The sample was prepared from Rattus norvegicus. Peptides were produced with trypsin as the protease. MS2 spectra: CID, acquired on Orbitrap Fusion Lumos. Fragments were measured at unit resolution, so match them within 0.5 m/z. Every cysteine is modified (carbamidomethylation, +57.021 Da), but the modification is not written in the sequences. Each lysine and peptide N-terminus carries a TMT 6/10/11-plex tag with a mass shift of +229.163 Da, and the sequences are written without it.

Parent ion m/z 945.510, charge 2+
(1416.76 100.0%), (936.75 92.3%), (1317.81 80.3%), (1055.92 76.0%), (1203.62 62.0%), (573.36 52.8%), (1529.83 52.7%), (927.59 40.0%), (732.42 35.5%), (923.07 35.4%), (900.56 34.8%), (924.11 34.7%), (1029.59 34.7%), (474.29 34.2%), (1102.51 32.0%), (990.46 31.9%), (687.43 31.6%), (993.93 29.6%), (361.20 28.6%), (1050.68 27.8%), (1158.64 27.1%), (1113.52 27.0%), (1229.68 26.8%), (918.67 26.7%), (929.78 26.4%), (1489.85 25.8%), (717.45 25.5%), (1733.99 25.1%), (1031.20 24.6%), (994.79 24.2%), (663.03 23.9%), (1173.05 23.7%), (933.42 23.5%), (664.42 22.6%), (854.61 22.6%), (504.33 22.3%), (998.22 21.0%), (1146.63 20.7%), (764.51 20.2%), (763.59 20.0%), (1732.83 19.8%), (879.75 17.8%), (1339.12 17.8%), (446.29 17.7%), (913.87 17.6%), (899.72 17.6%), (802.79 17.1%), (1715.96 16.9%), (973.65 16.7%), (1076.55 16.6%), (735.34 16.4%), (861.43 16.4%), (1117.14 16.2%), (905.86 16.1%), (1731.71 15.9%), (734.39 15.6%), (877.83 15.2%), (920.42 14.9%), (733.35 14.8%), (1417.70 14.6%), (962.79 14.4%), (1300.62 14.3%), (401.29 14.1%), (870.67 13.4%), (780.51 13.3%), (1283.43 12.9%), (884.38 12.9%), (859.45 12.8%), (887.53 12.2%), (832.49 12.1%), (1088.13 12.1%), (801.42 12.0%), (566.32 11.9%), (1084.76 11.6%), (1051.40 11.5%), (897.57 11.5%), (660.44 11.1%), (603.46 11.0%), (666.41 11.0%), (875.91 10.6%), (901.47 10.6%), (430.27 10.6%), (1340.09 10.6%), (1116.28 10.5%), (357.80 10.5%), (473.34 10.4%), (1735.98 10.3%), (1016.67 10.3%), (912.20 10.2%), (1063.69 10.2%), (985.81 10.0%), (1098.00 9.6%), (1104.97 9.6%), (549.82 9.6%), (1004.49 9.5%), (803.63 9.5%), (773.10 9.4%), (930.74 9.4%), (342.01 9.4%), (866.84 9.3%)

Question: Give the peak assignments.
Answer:
- y3, 401.29
- y6, 732.42
- y7, 861.43
- y8, 990.46
- y10, 1146.63
- y11, 1203.62
- y12, 1317.81
- y13, 1416.76
- y14, 1529.83
- b1, 361.20
- b2, 474.29
- b3, 573.36
- b4, 687.43
- b6, 801.42
- b7, 900.56
- b8, 1029.59
- b9, 1158.64
- b12, 1489.85
- b14, 1715.96
- y12-NH3, 1300.62
- a2, 446.29
- precursor-H2O++, 936.75
- y6 M+1, 733.35
- b7 M+1, 901.47
- y13 M+1, 1417.70

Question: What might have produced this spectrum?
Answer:
#1 MIVNGGVEETTELLR (prob. 0.99)

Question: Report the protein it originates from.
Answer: Aldehyde dehydrogenase family 3 member A2 (Aldh3a2, P30839), residues 161 to 175.